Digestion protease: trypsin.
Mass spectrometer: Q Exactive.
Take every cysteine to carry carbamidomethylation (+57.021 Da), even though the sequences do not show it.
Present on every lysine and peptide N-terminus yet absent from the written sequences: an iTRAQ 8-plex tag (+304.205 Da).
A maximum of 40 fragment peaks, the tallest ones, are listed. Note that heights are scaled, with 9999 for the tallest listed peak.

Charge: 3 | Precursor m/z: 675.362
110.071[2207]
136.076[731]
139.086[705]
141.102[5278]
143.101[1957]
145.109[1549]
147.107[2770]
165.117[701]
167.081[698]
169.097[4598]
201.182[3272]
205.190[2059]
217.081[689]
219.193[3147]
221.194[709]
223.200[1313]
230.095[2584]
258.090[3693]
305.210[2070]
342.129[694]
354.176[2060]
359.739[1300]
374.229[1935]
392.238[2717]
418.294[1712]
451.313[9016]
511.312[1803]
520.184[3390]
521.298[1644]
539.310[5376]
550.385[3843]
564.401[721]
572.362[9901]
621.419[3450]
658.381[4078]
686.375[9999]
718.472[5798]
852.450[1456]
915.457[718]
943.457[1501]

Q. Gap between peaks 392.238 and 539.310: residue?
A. gap=147.072; residue=phenylalanine (F); residue mass=147.068

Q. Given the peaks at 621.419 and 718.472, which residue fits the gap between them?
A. The observed gap, 97.053, agrees with the residue mass of proline (P), 97.053.

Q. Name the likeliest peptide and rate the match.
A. SFFPCFDTPAVK, almost certain, 99%

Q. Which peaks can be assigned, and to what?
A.
y1 +K 451.313
y2 +V 550.385
y3 +A 621.419
y4 +P 718.472
y4^2+ 359.739
b1 +S 392.238
b2 +F 539.310
b3 +F 686.375
b5 +PC 943.457
b2-H2O 521.298
a2 511.312
a3 658.381
a5 915.457
internal-PA-CO 141.102
internal-PA 169.097
internal-DT 217.081
internal-PC-CO 230.095
internal-PC 258.090
internal-PCFD 520.184
intact tag 305.210

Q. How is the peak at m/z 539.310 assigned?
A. What appears at m/z 539.310 is b2, namely the first 2 residues (SF), charge 1+.

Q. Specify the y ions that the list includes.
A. y1, y2, y3 and y4.

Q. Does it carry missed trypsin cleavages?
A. Missed cleavages: none.